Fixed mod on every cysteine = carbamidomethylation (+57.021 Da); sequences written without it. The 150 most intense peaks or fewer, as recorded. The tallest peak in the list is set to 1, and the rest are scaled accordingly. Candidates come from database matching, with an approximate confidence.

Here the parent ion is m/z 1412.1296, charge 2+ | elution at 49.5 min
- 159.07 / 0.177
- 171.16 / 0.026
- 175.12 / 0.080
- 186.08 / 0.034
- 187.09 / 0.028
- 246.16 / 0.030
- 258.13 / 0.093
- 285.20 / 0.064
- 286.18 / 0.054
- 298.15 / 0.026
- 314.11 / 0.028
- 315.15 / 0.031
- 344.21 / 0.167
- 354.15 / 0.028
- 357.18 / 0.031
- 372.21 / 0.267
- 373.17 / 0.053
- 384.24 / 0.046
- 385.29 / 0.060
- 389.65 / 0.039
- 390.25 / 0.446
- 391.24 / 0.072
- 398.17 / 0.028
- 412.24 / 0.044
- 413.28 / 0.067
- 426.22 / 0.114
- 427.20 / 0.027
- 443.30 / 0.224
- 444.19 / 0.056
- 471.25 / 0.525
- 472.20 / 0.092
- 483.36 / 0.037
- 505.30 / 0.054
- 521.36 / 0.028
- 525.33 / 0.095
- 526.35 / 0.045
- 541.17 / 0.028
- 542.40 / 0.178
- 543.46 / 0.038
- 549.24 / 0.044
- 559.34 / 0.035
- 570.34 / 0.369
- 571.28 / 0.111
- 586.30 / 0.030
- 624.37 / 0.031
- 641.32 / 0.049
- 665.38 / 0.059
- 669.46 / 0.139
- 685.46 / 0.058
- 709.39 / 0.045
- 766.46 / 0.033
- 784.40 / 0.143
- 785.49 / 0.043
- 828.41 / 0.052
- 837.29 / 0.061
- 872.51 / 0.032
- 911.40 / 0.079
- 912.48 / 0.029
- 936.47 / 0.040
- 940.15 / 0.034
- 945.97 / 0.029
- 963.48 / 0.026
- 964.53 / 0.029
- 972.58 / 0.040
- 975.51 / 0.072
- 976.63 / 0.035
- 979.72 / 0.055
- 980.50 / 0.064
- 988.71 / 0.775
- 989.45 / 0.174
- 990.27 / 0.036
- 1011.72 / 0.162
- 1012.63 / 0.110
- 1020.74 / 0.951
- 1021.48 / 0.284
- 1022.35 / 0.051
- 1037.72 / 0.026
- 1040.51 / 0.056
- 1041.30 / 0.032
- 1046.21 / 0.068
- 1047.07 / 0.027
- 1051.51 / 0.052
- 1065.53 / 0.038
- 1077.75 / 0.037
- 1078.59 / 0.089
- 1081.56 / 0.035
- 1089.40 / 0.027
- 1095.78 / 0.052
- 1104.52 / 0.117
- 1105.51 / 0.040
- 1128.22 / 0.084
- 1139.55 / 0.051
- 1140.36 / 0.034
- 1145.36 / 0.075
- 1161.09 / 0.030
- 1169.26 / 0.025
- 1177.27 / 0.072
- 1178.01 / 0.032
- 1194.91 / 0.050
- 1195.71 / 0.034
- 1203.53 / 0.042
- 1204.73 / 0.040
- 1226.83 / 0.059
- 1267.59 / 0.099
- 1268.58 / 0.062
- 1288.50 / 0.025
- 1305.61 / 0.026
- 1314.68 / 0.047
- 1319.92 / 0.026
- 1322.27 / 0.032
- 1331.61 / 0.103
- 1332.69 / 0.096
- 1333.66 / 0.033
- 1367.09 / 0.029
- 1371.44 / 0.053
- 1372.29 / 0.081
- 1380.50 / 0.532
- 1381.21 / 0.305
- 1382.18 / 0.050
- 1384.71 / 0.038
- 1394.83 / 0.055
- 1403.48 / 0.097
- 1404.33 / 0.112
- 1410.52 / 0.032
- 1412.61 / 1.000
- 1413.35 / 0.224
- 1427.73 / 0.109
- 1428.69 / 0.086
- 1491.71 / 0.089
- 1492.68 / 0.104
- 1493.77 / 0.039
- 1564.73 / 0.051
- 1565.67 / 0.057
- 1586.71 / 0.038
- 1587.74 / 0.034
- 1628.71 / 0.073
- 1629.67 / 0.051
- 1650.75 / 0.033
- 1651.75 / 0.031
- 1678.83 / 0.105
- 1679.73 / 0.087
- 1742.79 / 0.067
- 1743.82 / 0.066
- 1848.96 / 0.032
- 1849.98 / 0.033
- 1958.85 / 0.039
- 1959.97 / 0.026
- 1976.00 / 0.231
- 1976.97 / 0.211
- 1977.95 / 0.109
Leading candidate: GGAWVVVDPSINHCGAVEM[+15.9949]YCDGSAR
Match probability: 99%
Elemental formula: C118H179N35O40S3
Monoisotopic mass: 2822.2211 Da
Share of listed intensity explained: 38%
Bonds covered: 19 of 25
Source protein: Acetyl-CoA carboxylase, putative (Tb08.10K10.720, Q57YR7)
Protein positions: 1942-1967
Protein's organism: Trypanosoma brucei
Observed mass: 2822.245 Da
Residues the ladder does not order: G1-A3, P9-I11, G15-A16, G23-S24
Peak assignments: 159.07 imm(W); 175.12 y_1; 186.08 b_3; 246.16 y_2; 344.21 a_4; 354.15 b_4-H2O; 372.21 b_4; 390.25 y_4; 391.24 y_4 isotope; 443.30 a_5; 471.25 b_5; 472.20 b_5 isotope; 505.30 y_5; 542.40 a_6; 570.34 b_6; 571.28 b_6 isotope; 641.32 a_7; 665.38 y_6; 669.46 b_7; 766.46 b_8-H2O; 784.40 b_8; 785.49 b_8 isotope; 828.41 y_7; 975.51 y_8; 976.63 y_8 isotope; 1020.74 y_18++; 1081.56 b_11; 1104.52 y_9; 1105.51 y_9 isotope; 1203.53 y_10; 1314.68 b_13-H2O; 1331.61 y_12; 1403.48 parent-H2O++; 1491.71 y_13; 1492.68 b_14; 1493.77 b_14 isotope; 1628.71 y_14; 1629.67 y_14 isotope; 1742.79 y_15; 1743.82 y_15 isotope; 1848.96 b_18; 1849.98 b_18 isotope

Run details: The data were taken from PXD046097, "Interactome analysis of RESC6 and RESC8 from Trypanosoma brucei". The sample was taken from Trypanosoma brucei. The study asks how the organizer protein RESC14 shapes protein interactions within the RNA editing substrate binding complex in Trypanosoma brucei mitochondria. RESC6 and RESC8 were TurboID-tagged in a RESC14 RNAi background, biotinylated mitochondrial proteins were pulled down with streptavidin, and the parental 29-13 cells served as the negative control. Sample details: strain: procyclic form 29-13; material: mitochondrial extract; extract: streptavidin pulldown of biotinylated proteins; genotype: RESC8-TurboID, RESC14 RNAi. Proteins were subjected to digestion with trypsin. These are HCD spectra acquired on Orbitrap Fusion Lumos. Expect fragment mass errors of up to 0.5 m/z.